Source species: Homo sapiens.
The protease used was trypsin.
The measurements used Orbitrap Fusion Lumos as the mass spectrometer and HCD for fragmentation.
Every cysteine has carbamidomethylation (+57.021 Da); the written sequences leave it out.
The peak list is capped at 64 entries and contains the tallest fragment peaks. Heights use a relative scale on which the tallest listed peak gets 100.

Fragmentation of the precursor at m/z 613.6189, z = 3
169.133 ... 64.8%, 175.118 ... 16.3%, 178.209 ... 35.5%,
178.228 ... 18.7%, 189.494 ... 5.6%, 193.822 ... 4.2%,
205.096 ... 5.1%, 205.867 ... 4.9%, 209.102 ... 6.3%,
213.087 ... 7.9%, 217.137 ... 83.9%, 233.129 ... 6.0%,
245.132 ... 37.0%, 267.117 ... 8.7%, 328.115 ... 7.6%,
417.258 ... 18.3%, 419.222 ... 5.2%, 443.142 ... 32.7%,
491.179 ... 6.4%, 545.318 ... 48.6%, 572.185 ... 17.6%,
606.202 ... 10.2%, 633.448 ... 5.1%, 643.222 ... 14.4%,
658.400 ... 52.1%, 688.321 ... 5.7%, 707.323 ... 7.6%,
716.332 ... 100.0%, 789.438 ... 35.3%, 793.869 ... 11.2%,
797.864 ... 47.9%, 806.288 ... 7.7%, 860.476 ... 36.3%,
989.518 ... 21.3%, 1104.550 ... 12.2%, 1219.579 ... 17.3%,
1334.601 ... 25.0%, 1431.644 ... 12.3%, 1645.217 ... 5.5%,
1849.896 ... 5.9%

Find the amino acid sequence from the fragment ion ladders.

Converting the precursor at m/z 613.6189 (3+) to neutral mass gives 1837.835 Da.

y series (read from the C-terminus; start 19.018, water plus a proton):
y1 175.118: +156.100 = R
y(n) 417.258: +242.140 = maybe E + L/I, or K + N; order not shown
y(n) 545.318: +128.060 = Q
y(n) 658.400: +113.082 = L/I
y(n) 789.438: +131.038 = M
y(n) 860.476: +71.038 = A
y(n) 989.518: +129.042 = E
y(n) 1104.550: +115.032 = D
y(n) 1219.579: +115.029 = D
y(n) 1334.601: +115.022 = D
y(n) 1431.644: +97.043 = P
What is left from the last y ion to MH+: 407.20 = a gap, left open

Combined: {407.20}PDDDEAMLQ{242.140}R. These steps give only the mass of each gap. Leu and Ile weigh the same, so both are written L.

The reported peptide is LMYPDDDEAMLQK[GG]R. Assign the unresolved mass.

407.20: LMY, 407.188 by calculation
242.140: K[GG], 242.138 by calculation
The whole peptide comes to 1837.834 Da, against 1837.835 measured.

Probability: 0.99
What each peak is:
ion	m/z
y(11)(2+)	716.332
a(2)	217.137
y(4)	658.400
y(3)	545.318
y(12)(2+)	797.864
b(2)	245.132
y(6)	860.476
y(5)	789.438
int. PDDD	443.142
y(10)	1334.601
y(7)	989.518
y(2)	417.258
int. PDDDE	572.185
y(9)	1219.579
y(1)	175.118
int. PDDDEA	643.222
y(11)	1431.644
y(8)	1104.550
int. PD	213.087
int. PDD	328.115
y(11)-H2O(2+)	707.323
int. YPDD	491.179